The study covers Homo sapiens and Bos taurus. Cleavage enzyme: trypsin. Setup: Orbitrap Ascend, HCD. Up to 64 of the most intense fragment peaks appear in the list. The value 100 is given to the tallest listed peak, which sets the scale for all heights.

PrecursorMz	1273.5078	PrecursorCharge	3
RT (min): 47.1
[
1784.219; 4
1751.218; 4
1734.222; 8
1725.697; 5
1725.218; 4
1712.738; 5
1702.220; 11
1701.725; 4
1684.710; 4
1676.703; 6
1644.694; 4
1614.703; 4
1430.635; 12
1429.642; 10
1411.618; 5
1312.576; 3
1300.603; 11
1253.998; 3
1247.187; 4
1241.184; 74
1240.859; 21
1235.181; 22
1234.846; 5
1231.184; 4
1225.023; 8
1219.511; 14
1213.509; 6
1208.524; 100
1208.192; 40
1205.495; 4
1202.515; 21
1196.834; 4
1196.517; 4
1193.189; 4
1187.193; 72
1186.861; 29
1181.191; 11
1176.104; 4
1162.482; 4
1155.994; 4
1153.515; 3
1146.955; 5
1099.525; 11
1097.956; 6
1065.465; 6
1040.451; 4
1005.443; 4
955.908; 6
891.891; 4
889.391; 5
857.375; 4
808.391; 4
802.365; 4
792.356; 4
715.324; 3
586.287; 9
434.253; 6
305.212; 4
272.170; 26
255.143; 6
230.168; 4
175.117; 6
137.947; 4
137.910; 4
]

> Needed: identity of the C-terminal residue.
R = arginine.

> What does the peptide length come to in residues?
It has 31 residues.

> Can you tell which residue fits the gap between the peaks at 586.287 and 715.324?
A difference of 129.037 is observed; it matches glutamate (E), residue mass 129.043.

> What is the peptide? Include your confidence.
[TMTpro]-ESESALM[Oxidation]EDRDES[Phospho]EVS[Phospho]DEGGSPISSEGQEPR
Estimated confidence: highly likely
Close rivals: [TMTpro]-ESESALM[Oxidation]EDRDES[Phospho]EVSDEGGS[Phospho]PISSEGQEPR (less likely)
The site of the modification is ambiguous.

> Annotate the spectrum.
175.117 = y1; 255.143 = y2-NH3; 272.170 = y2; 305.212 = tag ion; 434.253 = b1; 586.287 = y5; 715.324 = y6; 792.356 = b11²⁺; 802.365 = y7; 808.391 = b5; 889.391 = y8; 955.908 = b14-H3PO4²⁺; 1005.443 = b15-H3PO4²⁺; 1099.525 = y10; 1240.859 = prec-H3PO4³⁺; 1241.184 = prec-H3PO4³⁺ iso1; 1300.603 = y13; 1312.576 = b9; 1411.618 = y14-H2O; 1429.642 = y14; 1430.635 = y14 iso1; 1712.738 = b12

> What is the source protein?
Cyclin-G-associated kinase (GAK, O14976, Homo sapiens), residues 814 to 844.